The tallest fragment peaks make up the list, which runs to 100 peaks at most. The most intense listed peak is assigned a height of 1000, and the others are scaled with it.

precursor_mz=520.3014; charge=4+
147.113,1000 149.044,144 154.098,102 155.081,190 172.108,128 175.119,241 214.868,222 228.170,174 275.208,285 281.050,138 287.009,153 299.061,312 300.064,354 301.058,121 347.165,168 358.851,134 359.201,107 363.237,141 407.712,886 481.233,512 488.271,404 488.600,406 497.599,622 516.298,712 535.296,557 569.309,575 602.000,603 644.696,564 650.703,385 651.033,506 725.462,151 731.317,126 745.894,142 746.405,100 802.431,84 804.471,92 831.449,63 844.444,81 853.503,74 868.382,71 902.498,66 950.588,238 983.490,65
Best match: RAVSREDSVKPGAHLTVKK [0.90]
Modified residues: none; Elemental formula: C89H156N30O27; Error: +0.4 ppm; Measured neutral mass: 2077.176 Da; Stretches of unproven order: R1-D7, S8-K10, P11-A13, T16-V17
Marked peaks:
y1: 147.113
internal PG: 155.081
internal VK: 228.170
y2: 275.208
y6++: 363.237
b7++: 407.712
b14+++: 497.599
b15+++: 535.296
b17+++: 602.000
b18+++: 644.696
y6: 725.462
b14++: 745.894
y14-NH3++: 746.405
b15++: 802.431
b16-NH3++: 844.444
b17++: 902.498
y9: 950.588
b9-NH3: 983.490

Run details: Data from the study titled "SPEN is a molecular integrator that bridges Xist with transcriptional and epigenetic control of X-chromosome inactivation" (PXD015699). Sample origin: Mus musculus. The sample: material: nuclear extract; extract: GFP-trap immunoprecipitate. The peptides result from digestion with trypsin. Which instrument and fragmentation? Q Exactive HF-X and HCD.